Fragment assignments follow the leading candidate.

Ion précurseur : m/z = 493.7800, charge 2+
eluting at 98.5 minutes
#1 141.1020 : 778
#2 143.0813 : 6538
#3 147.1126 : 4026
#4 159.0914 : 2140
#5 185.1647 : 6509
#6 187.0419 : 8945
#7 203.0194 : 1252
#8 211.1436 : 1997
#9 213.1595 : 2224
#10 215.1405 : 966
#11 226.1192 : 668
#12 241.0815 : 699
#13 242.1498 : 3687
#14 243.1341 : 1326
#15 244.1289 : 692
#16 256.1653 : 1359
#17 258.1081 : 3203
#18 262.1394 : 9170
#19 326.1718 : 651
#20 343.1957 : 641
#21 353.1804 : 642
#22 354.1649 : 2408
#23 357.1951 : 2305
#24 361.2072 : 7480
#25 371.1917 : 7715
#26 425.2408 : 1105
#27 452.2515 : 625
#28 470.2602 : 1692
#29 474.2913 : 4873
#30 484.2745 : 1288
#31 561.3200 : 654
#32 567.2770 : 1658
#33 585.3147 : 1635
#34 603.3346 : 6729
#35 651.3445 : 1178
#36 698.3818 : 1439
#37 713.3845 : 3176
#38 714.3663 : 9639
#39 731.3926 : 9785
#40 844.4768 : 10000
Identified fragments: 143.0813 b1, 147.1126 y1, 185.1647 internal-IV-CO, 213.1595 internal-IV, 215.1405 internal-EI-CO, 242.1498 internal-IQ, 243.1341 internal-EI, 244.1289 y2-H2O, 256.1653 b2, 258.1081 internal-QE, 262.1394 y2, 343.1957 y3-H2O, 353.1804 internal-IQE-H2O, 357.1951 y6-H2O++, 361.2072 y3, 371.1917 internal-IQE, 470.2602 internal-QEIV, 474.2913 y4, 484.2745 internal-IQEI, 603.3346 y5, 713.3845 y6-H2O, 714.3663 y6-NH3, 731.3926 y6, 844.4768 y7
Rank 1: (carb)-VIQEIVDK (85%) or anything else (15%)
Calculated monoisotopic mass: 985.5444 Da
Precursor mass error: +1.0 ppm
Intensity explained: 79%
Bond coverage: 7 of 7
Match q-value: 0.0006

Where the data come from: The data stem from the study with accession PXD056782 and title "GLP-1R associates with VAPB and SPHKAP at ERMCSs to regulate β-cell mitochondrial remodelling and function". Biological source: Rattus norvegicus. Recorded for this sample: material: beta cell line (insulinoma cells); extract: anti-FLAG co-immunoprecipitate, on-bead tryptic digest. Protein digestion was performed with trypsin. The instrument in this experiment was Q Exactive; ions were fragmented by HCD.